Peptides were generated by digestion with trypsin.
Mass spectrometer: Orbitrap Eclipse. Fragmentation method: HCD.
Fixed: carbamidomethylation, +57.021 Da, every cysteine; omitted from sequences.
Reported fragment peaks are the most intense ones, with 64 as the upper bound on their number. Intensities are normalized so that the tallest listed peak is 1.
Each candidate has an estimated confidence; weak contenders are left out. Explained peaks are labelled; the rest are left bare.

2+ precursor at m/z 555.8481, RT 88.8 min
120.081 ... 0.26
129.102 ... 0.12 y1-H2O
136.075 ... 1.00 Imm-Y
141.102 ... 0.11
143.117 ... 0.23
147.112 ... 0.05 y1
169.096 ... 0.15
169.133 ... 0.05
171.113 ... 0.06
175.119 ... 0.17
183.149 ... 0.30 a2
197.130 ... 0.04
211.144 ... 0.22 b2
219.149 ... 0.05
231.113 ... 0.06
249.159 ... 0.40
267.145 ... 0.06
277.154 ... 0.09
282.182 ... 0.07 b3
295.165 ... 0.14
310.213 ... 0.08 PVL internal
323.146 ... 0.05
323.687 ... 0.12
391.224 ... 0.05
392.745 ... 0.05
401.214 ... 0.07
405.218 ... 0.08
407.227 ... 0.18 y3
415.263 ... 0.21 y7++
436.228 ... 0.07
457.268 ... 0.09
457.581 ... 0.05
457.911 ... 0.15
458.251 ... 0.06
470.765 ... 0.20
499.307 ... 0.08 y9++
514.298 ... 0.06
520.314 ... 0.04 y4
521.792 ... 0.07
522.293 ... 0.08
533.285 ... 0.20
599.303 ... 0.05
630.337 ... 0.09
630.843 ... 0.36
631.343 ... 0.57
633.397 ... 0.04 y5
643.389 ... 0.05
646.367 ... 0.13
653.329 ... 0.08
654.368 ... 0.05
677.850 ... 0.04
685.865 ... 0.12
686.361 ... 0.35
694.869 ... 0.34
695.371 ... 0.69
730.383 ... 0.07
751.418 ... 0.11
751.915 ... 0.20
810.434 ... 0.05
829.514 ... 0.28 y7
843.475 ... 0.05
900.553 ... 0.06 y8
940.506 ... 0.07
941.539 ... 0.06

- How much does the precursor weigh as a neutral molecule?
  1109.682 Da, obtained as 2 × (m/z − 1.00728).

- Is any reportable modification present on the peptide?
  No, none.

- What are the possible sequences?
  LPAPVLLPYK
P(correct): 99%
Other contenders: -